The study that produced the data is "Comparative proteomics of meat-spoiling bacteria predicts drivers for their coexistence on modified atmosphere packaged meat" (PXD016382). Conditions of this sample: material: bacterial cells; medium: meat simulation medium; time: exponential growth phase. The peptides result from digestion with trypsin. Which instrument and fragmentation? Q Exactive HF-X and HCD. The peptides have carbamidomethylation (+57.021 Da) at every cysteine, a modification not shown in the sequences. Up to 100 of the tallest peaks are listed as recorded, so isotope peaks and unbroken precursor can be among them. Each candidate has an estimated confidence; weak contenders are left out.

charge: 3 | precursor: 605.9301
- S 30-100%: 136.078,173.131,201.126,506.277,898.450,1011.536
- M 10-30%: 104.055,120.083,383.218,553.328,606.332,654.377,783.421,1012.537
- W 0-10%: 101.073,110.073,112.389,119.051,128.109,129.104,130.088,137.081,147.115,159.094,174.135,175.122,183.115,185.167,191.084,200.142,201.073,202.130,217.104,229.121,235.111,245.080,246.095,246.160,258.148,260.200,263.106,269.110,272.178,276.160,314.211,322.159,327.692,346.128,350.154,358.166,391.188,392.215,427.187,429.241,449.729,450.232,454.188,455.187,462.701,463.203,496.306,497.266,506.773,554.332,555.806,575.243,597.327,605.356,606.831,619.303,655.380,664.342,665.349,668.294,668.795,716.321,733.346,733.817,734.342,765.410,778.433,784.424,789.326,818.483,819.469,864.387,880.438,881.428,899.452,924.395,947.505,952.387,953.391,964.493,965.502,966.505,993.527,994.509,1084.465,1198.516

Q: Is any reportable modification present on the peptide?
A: No.

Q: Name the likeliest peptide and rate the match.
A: YWMHNGYMNIDDEK
Conf.: almost certain, 99%

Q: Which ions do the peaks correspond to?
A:
m/z 104.055: immonium M
m/z 110.073: immonium H
m/z 129.104: y1-H2O
m/z 130.088: y1-NH3
m/z 136.078: immonium Y
m/z 137.081: immonium Y isotope
m/z 147.115: y1
m/z 159.094: immonium W
m/z 258.148: y2-H2O
m/z 276.160: y2
m/z 322.159: a2
m/z 350.154: b2
m/z 391.188: y3
m/z 619.303: y5
m/z 668.294: y11++
m/z 668.795: y11++ isotope
m/z 716.321: y6-NH3
m/z 733.346: y6
m/z 733.817: y12++
m/z 789.326: b6
m/z 864.387: y7
m/z 924.395: a7
m/z 952.387: b7
m/z 953.391: b7 isotope
m/z 1084.465: y9
m/z 1198.516: y10

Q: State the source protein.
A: Cysteine--tRNA ligase (cysS, A0A1D2LV38, Brochothrix thermosphacta), residues 253 to 266.

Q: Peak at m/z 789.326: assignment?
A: You are looking at b6 at m/z 789.326, which corresponds to the first 6 residues (YWMHNG), charge 1+.

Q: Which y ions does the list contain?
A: y1, y2, y3, y5, y6, y7, y9, y10, y11 and y12.

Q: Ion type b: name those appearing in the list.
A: b2, b6 and b7.